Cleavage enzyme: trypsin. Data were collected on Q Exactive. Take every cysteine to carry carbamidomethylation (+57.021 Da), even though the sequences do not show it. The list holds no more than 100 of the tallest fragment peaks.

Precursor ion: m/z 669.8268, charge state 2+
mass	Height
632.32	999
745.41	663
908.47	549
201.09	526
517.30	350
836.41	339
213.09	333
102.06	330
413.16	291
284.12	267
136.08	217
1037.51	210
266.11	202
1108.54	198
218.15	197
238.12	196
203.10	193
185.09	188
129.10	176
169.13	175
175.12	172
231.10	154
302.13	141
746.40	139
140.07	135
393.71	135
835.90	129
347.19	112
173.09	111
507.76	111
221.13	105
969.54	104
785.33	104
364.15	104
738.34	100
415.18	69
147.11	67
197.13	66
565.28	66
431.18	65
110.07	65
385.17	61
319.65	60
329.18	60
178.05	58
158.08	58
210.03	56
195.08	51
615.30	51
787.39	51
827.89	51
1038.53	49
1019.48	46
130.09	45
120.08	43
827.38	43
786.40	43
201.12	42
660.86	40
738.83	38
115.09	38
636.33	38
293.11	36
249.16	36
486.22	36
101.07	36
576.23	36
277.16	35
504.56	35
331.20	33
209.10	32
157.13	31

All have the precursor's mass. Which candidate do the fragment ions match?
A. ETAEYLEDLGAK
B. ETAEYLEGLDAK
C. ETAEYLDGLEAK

C fits best.

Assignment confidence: very strong
Marked peaks: y1 = 147.11 | y2 = 218.15 | y3 = 347.19 | y5 = 517.30 | y6 = 632.32 | y7 = 745.41 | y8 = 908.47 | y9 = 1037.51 | y10 = 1108.54 | b2 = 231.10 | b3 = 302.13 | b4 = 431.18 | y1-H2O = 129.10 | y1-NH3 = 130.09 | y2-NH3 = 201.12 | y3-H2O = 329.18 | y6-NH3 = 615.30 | b2-H2O = 213.09 | b3-H2O = 284.12 | b4-H2O = 413.16 | b5-H2O = 576.23 | a1 = 102.06 | a2 = 203.10 | int. TA = 173.09 | int. AE = 201.09 | int. YL-CO = 249.16 | int. YL = 277.16 | int. EY = 293.11 | int. AEY = 364.15 | int. DGLE = 415.18 | Y immonium = 136.08